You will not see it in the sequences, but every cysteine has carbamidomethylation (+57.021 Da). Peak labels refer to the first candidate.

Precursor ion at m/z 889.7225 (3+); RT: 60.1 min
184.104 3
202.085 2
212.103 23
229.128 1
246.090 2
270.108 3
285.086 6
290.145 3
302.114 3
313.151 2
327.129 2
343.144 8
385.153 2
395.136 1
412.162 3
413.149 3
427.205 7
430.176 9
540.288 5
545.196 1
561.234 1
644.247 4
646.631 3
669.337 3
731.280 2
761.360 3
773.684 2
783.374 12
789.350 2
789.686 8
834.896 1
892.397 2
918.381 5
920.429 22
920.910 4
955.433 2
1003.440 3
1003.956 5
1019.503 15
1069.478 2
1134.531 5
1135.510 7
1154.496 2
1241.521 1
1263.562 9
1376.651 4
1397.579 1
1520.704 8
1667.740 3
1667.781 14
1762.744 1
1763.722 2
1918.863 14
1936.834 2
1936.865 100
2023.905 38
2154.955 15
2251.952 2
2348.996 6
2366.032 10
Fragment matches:
m/z 290.145: y2+ +DR
m/z 427.205: y3+ +H
m/z 540.288: y4+ +I
m/z 669.337: y5+ +E
m/z 783.374: y6+ +N
m/z 920.429: y7+ +H
m/z 1019.503: y8+ +V
m/z 1134.531: y9+ +D
m/z 1263.562: y10+ +E
m/z 1376.651: y11+ +L
m/z 1520.704: y13+ +GS
m/z 1667.781: y14+ +F
m/z 1936.865: y17+ +PGD
m/z 2023.905: y18+ +S
m/z 2154.955: y19+ +M
m/z 2366.032: y21+ +PN
m/z 789.350: y21+++
m/z 302.114: b2+ +WD
m/z 644.247: b5+ +PNM
m/z 731.280: b6+ +S
m/z 1918.863: y17-H2O+
m/z 1003.440: y18-H2O++
m/z 1003.956: y18-NH3++
m/z 1069.478: y19-NH3++
m/z 2251.952: y20-NH3+
m/z 2348.996: y21-NH3+
m/z 212.103: PN internal
m/z 246.090: NM internal
m/z 270.108: PGD internal
m/z 327.129: DPN internal
m/z 343.144: PNM internal
m/z 430.176: PNMS internal
Call: WDPNMSPGDFGSLEDVHNEIHDR - confident, 99%
Modified residues: none
Chemical formula: C114H163N33O40S
Theoretical neutral mass: 2666.1456 Da
Precursor error: +0.0 ppm
Intensity explained: 83%
Bond coverage: 16 of 22
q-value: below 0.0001
Order taken from the database: W1-D2, P3-N4, P7-D9, G11-S12, D22-R23

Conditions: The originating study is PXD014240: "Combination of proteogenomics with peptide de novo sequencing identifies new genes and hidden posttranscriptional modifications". Species: Sordaria macrospora. Recorded for this sample: strain: R19027 (wild type); genotype: wild type; genome: PRJNA391581; material: mycelium; time: 7 days; medium: BMM liquid medium; method: trypsin digestion, pH 8. The proteins underwent trypsin digestion.